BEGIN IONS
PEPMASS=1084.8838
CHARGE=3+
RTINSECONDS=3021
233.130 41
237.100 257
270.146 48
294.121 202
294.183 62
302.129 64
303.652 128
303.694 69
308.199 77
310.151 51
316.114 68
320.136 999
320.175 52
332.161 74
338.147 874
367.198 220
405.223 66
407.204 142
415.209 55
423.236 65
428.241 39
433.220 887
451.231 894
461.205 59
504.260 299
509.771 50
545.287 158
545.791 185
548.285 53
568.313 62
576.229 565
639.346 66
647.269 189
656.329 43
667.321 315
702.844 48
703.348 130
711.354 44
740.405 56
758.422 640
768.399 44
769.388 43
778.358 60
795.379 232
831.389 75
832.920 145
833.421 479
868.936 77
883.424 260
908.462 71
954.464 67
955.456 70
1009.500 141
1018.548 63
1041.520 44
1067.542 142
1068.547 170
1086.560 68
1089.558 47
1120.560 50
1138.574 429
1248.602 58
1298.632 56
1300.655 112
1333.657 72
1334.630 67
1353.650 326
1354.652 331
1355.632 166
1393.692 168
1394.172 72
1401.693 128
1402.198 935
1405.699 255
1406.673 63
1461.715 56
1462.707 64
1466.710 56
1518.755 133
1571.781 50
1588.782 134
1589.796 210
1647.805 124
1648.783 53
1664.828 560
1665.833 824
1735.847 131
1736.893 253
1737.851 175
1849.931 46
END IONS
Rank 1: [+27.9949]-AHTLPPLPYAEDALAPTISQETIQYHYGK
Confidence: 0.90
Mods: formylation on the N-terminus | Share of listed intensity explained: 68% | Residues the ladder does not order: A1-H2, P6-L7, E11-D12, P16-T17, S19-Q20, Y27-K29
Fragment matches:
237.100: b(2)
270.146: int(APT)
308.199: int(LPP)
310.151: a(3)
316.114: int(AED)
320.136: b(3)-H2O
332.161: int(PYA)
338.147: b(3)
367.198: y(3)
423.236: a(4)
428.241: b(8)++
433.220: b(4)-H2O
451.231: b(4)
461.205: int(PYAE)
504.260: y(4)
509.771: b(9)++
545.287: b(10)++
545.791: b(10)++ M+1
548.285: b(5)
568.313: int(PPLPY)
576.229: int(PYAED)
639.346: int(PPLPYA)
647.269: int(PYAEDA)
656.329: int(PTISQE)
667.321: y(5)
702.844: b(13)++
740.405: b(7)-H2O
758.422: b(7)
778.358: y(6)-NH3
795.379: y(6)
832.920: y(14)++
908.462: y(7)
1009.500: y(8)
1018.548: b(9)
1089.558: b(10)
1120.560: y(9)-H2O
1138.574: y(9)
1248.602: y(10)-H2O
1333.657: b(12)
1353.650: y(11)
1354.652: y(11) M+1
1401.693: y(25)++
1466.710: y(12)
1588.782: b(15)
1589.796: b(15) M+1
1647.805: y(14)-NH3
1664.828: y(14)
1665.833: y(14) M+1
1735.847: y(15)

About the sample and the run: Material from Burkholderia sp. H5.7(2011) was analysed. Recorded for this sample: strain: SRS-46; genome: SAMN08567954; material: cells; treatment: uranyl nitrate; dose: 1000 µM uranium; time: 1 day; medium: 4 M medium with 0.04% yeast extract. Peptides were produced with trypsin as the protease. Mass spectrometer: Q Exactive.